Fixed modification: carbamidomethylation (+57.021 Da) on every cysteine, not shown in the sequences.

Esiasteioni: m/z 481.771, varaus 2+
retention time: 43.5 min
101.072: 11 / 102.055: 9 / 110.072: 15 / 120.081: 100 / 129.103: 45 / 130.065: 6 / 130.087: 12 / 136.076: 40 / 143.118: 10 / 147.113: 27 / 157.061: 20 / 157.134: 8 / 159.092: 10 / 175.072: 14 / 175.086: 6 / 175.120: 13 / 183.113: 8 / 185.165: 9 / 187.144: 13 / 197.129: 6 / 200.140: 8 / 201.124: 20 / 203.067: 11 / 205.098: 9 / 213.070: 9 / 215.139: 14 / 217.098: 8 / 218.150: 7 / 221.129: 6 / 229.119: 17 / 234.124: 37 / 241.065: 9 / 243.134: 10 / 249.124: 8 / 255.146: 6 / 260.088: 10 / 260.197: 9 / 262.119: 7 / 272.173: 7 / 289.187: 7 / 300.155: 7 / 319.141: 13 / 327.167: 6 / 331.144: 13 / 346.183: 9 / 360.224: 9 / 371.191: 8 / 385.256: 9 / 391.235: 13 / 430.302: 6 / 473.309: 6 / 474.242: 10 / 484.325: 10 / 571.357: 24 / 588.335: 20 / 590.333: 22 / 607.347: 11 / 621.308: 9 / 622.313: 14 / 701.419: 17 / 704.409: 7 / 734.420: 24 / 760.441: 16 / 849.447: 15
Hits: {"LDYSVLPR": "confident"}
Modified residues: none; Elemental formula: C44H71N11O13; Theoretical neutral mass: 961.5233 Da; Intensity explained: 21%; Bond coverage: 7 of 7; Precursor neutral mass: 961.527 Da; Order not fixed by the main ion series: none
Marked peaks: 136.076 is imm(Y), 175.120 is y1, 201.124 is a2, 229.119 is b2, 255.146 is y2-NH3, 272.173 is y2, 385.256 is y3, 484.325 is y4, 571.357 is y5, 734.420 is y6, 849.447 is y7

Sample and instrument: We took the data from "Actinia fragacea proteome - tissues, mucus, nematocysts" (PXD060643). organism=Actinia fragacea. The sample: extract: SDT buffer protein extract, trypsin digest. The protease used was trypsin. Spectra were recorded on Q Exactive HF using HCD fragmentation.